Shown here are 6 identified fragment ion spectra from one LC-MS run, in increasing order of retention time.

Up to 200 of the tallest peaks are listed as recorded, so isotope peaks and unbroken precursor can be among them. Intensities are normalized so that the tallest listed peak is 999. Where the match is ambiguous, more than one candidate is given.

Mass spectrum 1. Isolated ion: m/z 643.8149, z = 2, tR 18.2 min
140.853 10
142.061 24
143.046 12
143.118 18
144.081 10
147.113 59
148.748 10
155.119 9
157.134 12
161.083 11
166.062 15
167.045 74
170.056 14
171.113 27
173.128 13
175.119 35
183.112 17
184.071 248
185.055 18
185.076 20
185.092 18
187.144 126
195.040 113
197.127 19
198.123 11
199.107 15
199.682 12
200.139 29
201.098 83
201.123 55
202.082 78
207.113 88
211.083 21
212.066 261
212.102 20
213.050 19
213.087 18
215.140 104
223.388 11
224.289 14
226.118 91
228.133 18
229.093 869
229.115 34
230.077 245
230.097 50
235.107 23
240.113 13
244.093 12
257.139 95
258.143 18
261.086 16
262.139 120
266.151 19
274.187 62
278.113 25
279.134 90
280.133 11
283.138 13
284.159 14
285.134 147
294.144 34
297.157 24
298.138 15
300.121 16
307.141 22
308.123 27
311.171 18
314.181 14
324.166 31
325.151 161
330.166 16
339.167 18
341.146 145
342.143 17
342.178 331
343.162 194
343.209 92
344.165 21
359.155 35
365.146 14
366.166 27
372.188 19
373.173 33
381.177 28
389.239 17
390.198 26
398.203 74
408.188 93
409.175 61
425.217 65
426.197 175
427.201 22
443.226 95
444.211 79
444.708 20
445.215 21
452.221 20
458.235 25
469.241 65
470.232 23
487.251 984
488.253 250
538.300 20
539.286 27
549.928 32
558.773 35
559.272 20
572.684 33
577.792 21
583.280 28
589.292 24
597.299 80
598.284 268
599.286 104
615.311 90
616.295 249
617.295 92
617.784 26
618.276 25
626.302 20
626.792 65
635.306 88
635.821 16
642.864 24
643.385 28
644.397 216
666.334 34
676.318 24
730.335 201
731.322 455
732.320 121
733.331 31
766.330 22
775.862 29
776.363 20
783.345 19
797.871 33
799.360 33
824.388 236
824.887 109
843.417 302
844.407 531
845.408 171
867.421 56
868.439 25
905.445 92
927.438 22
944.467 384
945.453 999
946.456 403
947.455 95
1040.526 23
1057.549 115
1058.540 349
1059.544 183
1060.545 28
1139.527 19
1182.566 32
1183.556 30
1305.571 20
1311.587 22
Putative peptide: NNLTLDQ(deam)PQDK (confident, 99%)
Peak annotations:
ion	m/z
y1	147.113
y2	262.139
y3	390.198
y4	487.251
y5	616.295
y6	731.322
y6^2+	366.166
y7	844.407
y8	945.453
y9	1058.540
b2	229.093
b3	342.178
b4	443.226
y3-H2O	372.188
y3-NH3	373.173
y4-H2O	469.241
y5-H2O	598.284
y8-H2O	927.438
y9-H2O	1040.526
y10-H2O^2+	577.792
b2-H2O	211.083
b2-NH3	212.066
b3-H2O	324.166
b3-NH3	325.151
b4-H2O	425.217
b4-NH3	426.197
b5-H2O	538.300
b5-NH3	539.286
b7-NH3	783.345
a2	201.098
a3	314.181
prec-NH3^2+	635.306
int. LT-CO	187.144
int. LT-H2O	197.127
int. PQ-CO	198.123
int. NL-CO	200.139
int. LT	215.140
int. PQ	226.118
int. NL	228.133
int. QD	244.093
int. TLD	330.166
int. PQD	341.146
b2 M+1	230.097
b4-NH3 M+1	427.201
y4 M+1	488.253
y5-H2O M+1	599.286
y5 M+1	617.295
y6 M+1	732.320
y7 M+1	845.408
y8 M+1	946.456
y8 M+2	947.455
y9 M+1	1059.544
y9 M+2	1060.545

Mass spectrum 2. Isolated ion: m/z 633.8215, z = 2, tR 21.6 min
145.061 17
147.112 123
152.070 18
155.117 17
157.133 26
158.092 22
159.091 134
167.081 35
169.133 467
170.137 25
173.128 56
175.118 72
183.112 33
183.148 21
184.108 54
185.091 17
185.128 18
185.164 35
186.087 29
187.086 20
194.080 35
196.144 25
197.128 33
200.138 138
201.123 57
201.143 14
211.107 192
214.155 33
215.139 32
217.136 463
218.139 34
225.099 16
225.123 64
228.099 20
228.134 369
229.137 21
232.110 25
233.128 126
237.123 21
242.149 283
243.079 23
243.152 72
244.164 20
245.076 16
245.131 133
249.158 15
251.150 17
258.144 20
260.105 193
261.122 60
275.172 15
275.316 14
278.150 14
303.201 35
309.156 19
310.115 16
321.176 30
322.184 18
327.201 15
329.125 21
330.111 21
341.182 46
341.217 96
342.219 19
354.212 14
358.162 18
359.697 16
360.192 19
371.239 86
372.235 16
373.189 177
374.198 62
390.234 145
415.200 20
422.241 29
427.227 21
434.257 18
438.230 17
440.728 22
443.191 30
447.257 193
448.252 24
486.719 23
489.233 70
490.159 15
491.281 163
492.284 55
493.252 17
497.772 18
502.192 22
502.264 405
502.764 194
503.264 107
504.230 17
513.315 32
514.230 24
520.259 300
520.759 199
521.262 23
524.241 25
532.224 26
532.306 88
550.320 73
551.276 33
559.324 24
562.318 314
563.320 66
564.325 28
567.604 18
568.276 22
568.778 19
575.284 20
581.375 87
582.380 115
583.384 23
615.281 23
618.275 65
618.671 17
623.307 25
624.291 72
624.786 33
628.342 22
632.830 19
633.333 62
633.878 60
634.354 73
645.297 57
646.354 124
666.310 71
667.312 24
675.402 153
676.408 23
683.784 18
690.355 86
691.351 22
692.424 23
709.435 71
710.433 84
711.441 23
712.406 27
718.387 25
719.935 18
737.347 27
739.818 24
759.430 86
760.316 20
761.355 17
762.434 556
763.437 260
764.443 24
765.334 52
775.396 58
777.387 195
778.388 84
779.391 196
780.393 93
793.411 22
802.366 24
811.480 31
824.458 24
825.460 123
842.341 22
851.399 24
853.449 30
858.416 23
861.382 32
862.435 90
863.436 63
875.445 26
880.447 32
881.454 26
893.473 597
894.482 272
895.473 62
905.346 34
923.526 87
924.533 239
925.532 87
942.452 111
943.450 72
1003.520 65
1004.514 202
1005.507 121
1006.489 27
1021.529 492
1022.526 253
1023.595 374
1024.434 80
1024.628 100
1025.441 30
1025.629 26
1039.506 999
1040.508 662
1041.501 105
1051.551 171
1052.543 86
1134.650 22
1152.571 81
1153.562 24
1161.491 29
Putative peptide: LMQMSLATSGVK with an M+1 precursor (probable, 90%)
Peak annotations:
ion	m/z
y1	147.112
y3	303.201
y4	390.234
y5	491.281
y6	562.318
y7	675.402
y8	762.434
y9	893.473
y10	1021.529
y11	1152.571
b2	245.131
b3	373.189
b4	504.230
y10-H2O	1003.520
y10-NH3	1004.514
y10-H2O^2+	502.264
y11-NH3^2+	568.276
b8-H2O	858.416
a2	217.136
prec^2+	633.333
a2 M+1	218.139
y5 M+1	492.284
y10-H2O^2+ M+1	502.764
y10-H2O^2+ M+2	503.264
y6 M+1	563.320
y6 M+2	564.325
y11-NH3^2+ M+1	568.778
y7 M+1	676.408
y8 M+1	763.437
y8 M+2	764.443
y9 M+1	894.482
y10 M+1	1022.526

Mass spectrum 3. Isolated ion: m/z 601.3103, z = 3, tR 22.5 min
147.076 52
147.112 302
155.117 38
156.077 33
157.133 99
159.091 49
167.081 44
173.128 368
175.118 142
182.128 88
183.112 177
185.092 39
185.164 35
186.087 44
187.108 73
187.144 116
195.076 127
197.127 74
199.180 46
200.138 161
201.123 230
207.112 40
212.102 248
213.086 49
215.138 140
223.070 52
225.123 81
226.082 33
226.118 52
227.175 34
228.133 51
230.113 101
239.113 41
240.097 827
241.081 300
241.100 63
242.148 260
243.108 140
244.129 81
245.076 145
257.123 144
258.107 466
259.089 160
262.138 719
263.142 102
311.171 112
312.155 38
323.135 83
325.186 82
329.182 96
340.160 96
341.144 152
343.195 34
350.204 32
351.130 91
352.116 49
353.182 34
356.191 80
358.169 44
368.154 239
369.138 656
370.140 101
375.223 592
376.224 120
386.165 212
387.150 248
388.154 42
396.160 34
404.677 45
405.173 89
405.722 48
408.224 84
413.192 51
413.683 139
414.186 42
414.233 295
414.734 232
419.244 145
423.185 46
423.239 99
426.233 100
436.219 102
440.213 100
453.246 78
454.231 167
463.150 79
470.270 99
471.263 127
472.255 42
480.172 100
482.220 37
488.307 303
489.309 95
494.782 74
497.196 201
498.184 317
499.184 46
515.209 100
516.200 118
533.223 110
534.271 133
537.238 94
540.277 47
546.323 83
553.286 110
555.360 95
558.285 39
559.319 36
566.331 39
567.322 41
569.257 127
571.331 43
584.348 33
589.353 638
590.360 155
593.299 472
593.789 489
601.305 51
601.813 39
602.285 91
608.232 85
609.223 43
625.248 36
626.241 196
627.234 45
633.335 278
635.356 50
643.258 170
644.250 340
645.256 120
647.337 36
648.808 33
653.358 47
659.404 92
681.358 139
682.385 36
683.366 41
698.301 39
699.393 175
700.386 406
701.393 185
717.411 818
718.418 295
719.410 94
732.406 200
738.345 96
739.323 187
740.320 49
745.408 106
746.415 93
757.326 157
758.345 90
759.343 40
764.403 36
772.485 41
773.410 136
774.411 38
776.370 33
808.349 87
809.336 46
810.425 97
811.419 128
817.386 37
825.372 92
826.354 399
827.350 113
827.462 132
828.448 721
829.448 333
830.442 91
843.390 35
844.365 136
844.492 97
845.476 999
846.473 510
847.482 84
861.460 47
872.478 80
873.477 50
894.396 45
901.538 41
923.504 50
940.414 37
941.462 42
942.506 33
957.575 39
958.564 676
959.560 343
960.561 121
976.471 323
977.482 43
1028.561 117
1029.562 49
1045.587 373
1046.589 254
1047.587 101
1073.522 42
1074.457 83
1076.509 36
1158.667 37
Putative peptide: EQQEQ(deam)LSLQQTIIDK (probable, 90%); else EQQ(deam)EQLSLQQTIIDK (unlikely, 5%)
Peak annotations (best match):
ion	m/z
y1	147.112
y2	262.138
y3	375.223
y4	488.307
y5	589.353
y6	717.411
y7	845.476
y7^2+	423.239
y9	1045.587
y10	1158.667
b2	258.107
b3	386.165
b4	515.209
b5	644.250
b6	757.326
b7	844.365
y2-H2O	244.129
y6-NH3	700.386
y6-H2O^2+	350.204
y7-H2O	827.462
y7-NH3	828.448
y7-H2O^2+	414.233
y8-NH3^2+	471.263
y9-NH3	1028.561
y10-NH3^2+	571.331
y11-H2O^2+	635.356
y13-NH3^2+	764.403
b2-H2O	240.097
b2-NH3	241.081
b3-H2O	368.154
b3-NH3	369.138
b4-H2O	497.196
b4-NH3	498.184
b5-H2O	626.241
b6-H2O	739.323
b7-H2O	826.354
b8-NH3	940.414
a2	230.113
a3	358.169
prec^3+	601.305
int. LS-CO	173.128
int. LS-H2O	183.112
int. TI-CO	187.144
int. TI-H2O	197.127
int. II-CO	199.180
int. LS	201.123
int. TI	215.138
int. II	227.175
int. LQ	242.148
int. QQ	257.123
int. EQ(deam)	259.089
int. SLQ-H2O	311.171
int. QTI-H2O	325.186
int. SLQ	329.182
int. QTI	343.195
int. QEQ(deam)	387.150
b2-H2O M+1	241.100
y2 M+1	263.142
b3-NH3 M+1	370.140
y3 M+1	376.224
int. QEQ(deam) M+1	388.154
y7-H2O^2+ M+1	414.734
y4 M+1	489.309
b4-NH3 M+1	499.184
y5 M+1	590.360
b5 M+1	645.256
y6-NH3 M+1	701.393
y6 M+1	718.418
b6-H2O M+1	740.320
b7-H2O M+1	827.350
y7-NH3 M+1	829.448
y7 M+1	846.473
y7 M+2	847.482
y9-NH3 M+1	1029.562
y9 M+1	1046.589
y9 M+2	1047.587

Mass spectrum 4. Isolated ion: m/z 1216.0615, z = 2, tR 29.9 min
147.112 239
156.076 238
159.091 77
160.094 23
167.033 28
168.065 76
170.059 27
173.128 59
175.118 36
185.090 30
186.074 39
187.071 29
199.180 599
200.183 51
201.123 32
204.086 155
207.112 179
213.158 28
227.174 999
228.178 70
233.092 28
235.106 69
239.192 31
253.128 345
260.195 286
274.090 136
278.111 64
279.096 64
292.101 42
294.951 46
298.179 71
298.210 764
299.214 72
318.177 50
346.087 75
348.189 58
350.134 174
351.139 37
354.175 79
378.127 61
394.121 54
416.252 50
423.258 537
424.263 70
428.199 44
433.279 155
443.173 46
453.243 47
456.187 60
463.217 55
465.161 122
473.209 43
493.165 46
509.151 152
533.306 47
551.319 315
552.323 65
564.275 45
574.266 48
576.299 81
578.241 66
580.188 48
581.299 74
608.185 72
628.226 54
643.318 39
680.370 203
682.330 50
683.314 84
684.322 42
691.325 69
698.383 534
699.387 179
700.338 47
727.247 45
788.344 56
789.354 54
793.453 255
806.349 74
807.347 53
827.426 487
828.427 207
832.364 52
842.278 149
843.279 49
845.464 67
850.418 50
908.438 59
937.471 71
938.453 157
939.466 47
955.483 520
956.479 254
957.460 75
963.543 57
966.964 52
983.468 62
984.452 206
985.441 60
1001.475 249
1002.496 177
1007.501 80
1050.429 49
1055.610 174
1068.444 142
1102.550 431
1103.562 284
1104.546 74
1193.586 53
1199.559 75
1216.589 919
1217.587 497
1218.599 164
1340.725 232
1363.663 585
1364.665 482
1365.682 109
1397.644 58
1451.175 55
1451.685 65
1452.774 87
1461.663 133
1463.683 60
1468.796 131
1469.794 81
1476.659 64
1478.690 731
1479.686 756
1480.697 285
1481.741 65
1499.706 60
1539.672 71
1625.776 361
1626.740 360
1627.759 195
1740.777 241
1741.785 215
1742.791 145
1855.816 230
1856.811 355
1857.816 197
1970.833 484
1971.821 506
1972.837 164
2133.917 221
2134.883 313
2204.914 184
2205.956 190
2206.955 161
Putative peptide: LLAYDDDFDFNFQEFQYLK (confident, 99%)
Peak annotations:
ion	m/z
y1	147.112
y2	260.195
y3	423.258
y4	551.319
y5	698.383
y6	827.426
y7	955.483
y8	1102.550
y10	1363.663
y10^2+	682.330
y11	1478.690
y13	1740.777
y14	1855.816
y15	1970.833
y16	2133.917
y17	2204.914
b2	227.174
b3	298.210
b5	576.299
b6	691.325
b7	806.349
b9	1068.444
y4-H2O	533.306
y7-H2O	937.471
y7-NH3	938.453
y9-NH3	1199.559
y11-NH3	1461.663
b7-H2O	788.344
b9-H2O	1050.429
a2	199.180
int. AY-CO	207.112
int. AY	235.106
int. YD	279.096
int. DDD	346.087
int. LAY	348.189
int. AYD	350.134
int. DDF	378.127
int. YDD	394.121
int. LAYD	463.217
int. AYDD	465.161
int. YDDD	509.151
a2 M+1	200.183
b2 M+1	228.178
b3 M+1	299.214
int. AYD M+1	351.139
y3 M+1	424.263
y4 M+1	552.323
y5 M+1	699.387
b7-H2O M+1	789.354
b7 M+1	807.347
y6 M+1	828.427
y7 M+1	956.479
y8 M+1	1103.562
y10 M+1	1364.665
y11 M+1	1479.686
y11 M+2	1480.697
y13 M+1	1741.785
y13 M+2	1742.791
y14 M+1	1856.811
y14 M+2	1857.816
y15 M+1	1971.821
y15 M+2	1972.837

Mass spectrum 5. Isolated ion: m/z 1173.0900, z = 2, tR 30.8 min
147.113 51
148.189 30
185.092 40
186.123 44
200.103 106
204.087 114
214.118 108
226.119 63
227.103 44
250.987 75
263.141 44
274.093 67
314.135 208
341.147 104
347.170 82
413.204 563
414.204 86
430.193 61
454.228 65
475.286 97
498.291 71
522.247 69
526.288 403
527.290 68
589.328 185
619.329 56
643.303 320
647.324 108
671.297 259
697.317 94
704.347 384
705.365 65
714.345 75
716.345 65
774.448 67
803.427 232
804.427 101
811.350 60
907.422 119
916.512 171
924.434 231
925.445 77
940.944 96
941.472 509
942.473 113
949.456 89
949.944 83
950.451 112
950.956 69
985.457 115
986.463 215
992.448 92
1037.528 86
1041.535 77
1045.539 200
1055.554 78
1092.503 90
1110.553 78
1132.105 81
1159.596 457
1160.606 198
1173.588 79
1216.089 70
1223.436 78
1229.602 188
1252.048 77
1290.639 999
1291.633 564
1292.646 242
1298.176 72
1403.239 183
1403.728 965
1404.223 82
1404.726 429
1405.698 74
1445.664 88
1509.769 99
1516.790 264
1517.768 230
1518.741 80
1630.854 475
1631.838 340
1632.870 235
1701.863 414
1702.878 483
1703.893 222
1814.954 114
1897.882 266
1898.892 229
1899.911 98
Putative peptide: NVDSNLANLIMNEIVDNGTAVK with an M+1 precursor (probable, 90%)
Peak annotations:
ion	m/z
y1	147.113
y5	475.286
y6	589.328
y7	704.347
y8	803.427
y9	916.512
y10	1045.539
y11	1159.596
y12	1290.639
y13	1403.728
y14	1516.790
y15	1630.854
y16	1701.863
y17	1814.954
b2	214.118
b6	643.303
b7	714.345
b9	941.472
b7-NH3	697.317
b8-NH3	811.350
b9-NH3	924.434
b10-NH3	1037.528
a2	186.123
int. DSNL	430.193
y8 M+1	804.427
b9-NH3 M+1	925.445
b9 M+1	942.473
y11 M+1	1160.606
y12 M+1	1291.633
y12 M+2	1292.646
y13 M+1	1404.726
y16 M+1	1702.878
y16 M+2	1703.893

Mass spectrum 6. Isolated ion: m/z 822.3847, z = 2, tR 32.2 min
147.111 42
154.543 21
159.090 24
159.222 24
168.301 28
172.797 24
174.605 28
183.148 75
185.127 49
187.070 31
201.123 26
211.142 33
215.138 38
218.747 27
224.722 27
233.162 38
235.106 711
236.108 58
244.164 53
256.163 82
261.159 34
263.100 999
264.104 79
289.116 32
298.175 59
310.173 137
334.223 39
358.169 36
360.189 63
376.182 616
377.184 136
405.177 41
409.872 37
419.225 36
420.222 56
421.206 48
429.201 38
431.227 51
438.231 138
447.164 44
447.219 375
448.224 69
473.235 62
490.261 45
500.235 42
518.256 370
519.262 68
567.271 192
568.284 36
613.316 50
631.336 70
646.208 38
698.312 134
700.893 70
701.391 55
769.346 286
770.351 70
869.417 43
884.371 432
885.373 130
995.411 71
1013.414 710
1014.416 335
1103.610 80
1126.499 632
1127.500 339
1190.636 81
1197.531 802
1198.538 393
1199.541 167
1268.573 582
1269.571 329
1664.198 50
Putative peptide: DFLAALEDAMEQYK (confident, 99%)
Peak annotations:
ion	m/z
y1	147.111
y2	310.173
y3	438.231
y4	567.271
y5	698.312
y6	769.346
y7	884.371
y8	1013.414
y9	1126.499
y10	1197.531
y11	1268.573
b2	263.100
b3	376.182
b4	447.219
b5	518.256
b6	631.336
y3-H2O	420.222
y3-NH3	421.206
y8-H2O	995.411
b3-H2O	358.169
a2	235.106
a4	419.225
a5	490.261
int. LA	185.127
int. DA	187.070
int. FL-CO	233.162
int. LAA	256.163
int. FL	261.159
a2 M+1	236.108
b2 M+1	264.104
b3 M+1	377.184
b4 M+1	448.224
b5 M+1	519.262
y6 M+1	770.351
y7 M+1	885.373
y8 M+1	1014.416
y9 M+1	1127.500
y10 M+1	1198.538
y10 M+2	1199.541
y11 M+1	1269.571

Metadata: Source species: Homo sapiens. The peptides come from proteins digested with trypsin. Fragmentation type: HCD.